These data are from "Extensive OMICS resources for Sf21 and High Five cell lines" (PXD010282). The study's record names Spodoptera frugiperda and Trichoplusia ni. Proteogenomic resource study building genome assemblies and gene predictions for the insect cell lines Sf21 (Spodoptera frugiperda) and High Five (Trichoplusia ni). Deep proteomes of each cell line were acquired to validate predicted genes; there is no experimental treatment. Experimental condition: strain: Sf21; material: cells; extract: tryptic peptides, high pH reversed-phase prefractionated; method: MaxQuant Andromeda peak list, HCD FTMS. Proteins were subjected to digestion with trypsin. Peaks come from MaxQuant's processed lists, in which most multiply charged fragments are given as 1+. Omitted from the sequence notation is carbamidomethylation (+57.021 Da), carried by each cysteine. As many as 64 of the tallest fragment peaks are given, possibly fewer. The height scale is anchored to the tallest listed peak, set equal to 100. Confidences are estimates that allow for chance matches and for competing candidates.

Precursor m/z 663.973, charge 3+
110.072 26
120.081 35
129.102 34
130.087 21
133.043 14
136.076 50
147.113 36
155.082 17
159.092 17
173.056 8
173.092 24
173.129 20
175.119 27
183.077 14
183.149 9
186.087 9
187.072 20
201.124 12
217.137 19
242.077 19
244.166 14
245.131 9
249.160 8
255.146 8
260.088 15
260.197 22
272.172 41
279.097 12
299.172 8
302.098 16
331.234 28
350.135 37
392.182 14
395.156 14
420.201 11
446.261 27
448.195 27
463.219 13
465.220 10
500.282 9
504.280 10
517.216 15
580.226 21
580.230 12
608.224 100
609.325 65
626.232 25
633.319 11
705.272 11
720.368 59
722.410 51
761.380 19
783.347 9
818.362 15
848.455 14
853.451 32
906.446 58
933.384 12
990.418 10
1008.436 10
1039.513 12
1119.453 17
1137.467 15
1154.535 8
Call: EAGAHCPLDGEMLYDALK [confident, 99%]
Modifications: only the fixed ones
Calculated mass: 1988.8972 Da
Bonds covered: 10 of 17
Measured neutral mass: 1988.897 Da
Stretches of unproven order: E1-C6, P7-L8, G10-E11
Explained peaks: 110.072 immonium H, 129.102 y1-H2O, 130.087 y1-NH3, 133.043 immonium C(cam), 136.076 immonium Y, 147.113 y1, 173.056 int. DG, 173.092 a2, 183.077 b2-H2O, 187.072 int. GE, 217.137 int. ML-CO, 245.131 int. ML, 260.197 y2, 279.097 int. YD, 302.098 int. DGE, 331.234 y3, 350.135 int. YDA, 392.182 int. LYD, 446.261 y4, 448.195 b5-H2O, 463.219 int. LYDA, 608.224 b6-H2O, 609.325 y5, 626.232 b6, 705.272 b7-H2O, 722.410 y6, 818.362 b8-H2O, 853.451 y7, 933.384 b9-H2O, 990.418 b10-H2O, 1039.513 y9, 1119.453 b11-H2O, 1137.467 b11, 1154.535 y10